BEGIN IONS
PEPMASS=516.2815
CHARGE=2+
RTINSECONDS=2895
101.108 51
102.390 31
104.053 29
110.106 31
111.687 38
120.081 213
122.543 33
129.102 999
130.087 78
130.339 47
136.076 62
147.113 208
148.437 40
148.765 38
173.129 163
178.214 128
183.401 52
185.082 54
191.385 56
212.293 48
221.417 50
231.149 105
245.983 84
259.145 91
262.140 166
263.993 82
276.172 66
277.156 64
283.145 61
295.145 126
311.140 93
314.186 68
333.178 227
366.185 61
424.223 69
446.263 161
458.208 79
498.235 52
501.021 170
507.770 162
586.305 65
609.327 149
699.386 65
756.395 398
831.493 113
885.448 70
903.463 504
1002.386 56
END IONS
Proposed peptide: KFFYLADK
Estimated probability: 99%
Molecular formula: C52H74N10O12
Cleavages seen: 7 of 7
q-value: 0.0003
Source protein: Phospholipid-transporting ATPase (PBANKA_1434800, A0A509AQN4)
Taxon: Plasmodium berghei
Measured neutral mass: 1030.548 Da
Ions assigned: y1+ = 147.113, y2+ = 262.140, y3+ = 333.178, y4+ = 446.263, y5+ = 609.327, y6+ = 756.395, y7+ = 903.463, b2+ = 276.172, b4+ = 586.305, b5+ = 699.386, b7+ = 885.448, y1-H2O+ = 129.102, y1-NH3+ = 130.087, b2-NH3+ = 259.145, a1+ = 101.108, parent-NH3++ = 507.770, YL internal = 277.156, FY-CO internal = 283.145, FF internal = 295.145, FY internal = 311.140, FYL internal = 424.223, FFY internal = 458.208, Imm-F = 120.081, Imm-Y = 136.076

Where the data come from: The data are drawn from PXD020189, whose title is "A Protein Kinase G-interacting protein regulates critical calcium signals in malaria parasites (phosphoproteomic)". Biological source: Plasmodium berghei ANKA. Experimental condition: strain: ANKA. Proteins were digested with trypsin. The mass spectrometer was Orbitrap Fusion Lumos.